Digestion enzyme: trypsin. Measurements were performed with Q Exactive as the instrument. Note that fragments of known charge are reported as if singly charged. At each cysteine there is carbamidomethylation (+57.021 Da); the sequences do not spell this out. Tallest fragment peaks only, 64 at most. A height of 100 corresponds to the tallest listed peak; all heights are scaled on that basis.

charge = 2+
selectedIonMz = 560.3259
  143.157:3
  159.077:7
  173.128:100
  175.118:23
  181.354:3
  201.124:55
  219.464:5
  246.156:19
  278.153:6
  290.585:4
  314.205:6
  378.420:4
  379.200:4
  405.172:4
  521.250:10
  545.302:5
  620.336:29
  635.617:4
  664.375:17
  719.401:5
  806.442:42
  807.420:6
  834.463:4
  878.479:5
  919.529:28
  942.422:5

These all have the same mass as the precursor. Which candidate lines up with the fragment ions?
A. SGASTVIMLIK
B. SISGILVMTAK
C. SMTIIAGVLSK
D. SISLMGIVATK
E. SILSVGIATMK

Pick E, SILSVGIATMK. Matched ions (b and y): 0 for A, 2 for B, 0 for C, 3 for D and 8 for E.

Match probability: 99%
Identified fragments: a(2) (173.128), b(2) (201.124), y(8) (806.442), y(6) (620.336), y(9) (919.529), y(2) (278.153), b(3) (314.205), y(7) (719.401), y(5)-H2O (545.302), y(3) (379.200)